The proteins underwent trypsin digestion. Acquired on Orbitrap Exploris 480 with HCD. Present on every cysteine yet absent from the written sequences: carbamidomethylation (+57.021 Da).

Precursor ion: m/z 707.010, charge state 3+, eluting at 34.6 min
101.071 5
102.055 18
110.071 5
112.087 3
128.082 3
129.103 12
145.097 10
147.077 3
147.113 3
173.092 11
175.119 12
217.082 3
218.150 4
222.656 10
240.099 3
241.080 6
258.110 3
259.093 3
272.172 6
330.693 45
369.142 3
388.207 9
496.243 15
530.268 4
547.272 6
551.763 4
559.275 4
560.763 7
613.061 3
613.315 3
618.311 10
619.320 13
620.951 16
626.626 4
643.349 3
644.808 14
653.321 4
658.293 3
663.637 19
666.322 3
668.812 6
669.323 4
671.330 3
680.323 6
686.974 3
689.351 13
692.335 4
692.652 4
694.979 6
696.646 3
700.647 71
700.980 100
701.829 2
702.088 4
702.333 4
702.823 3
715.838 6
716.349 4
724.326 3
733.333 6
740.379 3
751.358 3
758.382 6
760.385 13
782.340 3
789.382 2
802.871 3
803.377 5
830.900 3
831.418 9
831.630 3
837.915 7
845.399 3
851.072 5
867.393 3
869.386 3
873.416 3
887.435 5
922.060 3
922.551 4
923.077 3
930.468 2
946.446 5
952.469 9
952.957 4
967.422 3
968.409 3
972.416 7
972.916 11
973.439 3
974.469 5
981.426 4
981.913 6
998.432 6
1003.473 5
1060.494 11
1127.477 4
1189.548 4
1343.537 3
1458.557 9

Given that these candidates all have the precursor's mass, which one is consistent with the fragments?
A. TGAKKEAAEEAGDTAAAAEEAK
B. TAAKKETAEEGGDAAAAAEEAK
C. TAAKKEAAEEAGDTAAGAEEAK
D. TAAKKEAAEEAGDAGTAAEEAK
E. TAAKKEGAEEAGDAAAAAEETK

Option B: TAAKKETAEEGGDAAAAAEEAK.

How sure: 0.99
Fragment ions: 147.113 y1 | 218.150 y2 | 547.272 y5 | 618.311 y6 | 689.351 y7 | 760.385 y8 | 831.418 y9 | 946.446 y10 | 1003.473 y11 | 1060.494 y12 | 1189.548 y13 | 173.092 b2 | 530.268 b10(2+) | 644.808 b13(2+) | 680.323 b14(2+) | 715.838 b15(2+) | 751.358 b16(2+) | 129.103 y1-H2O | 671.330 y7-H2O | 145.097 a2 | 102.055 E immonium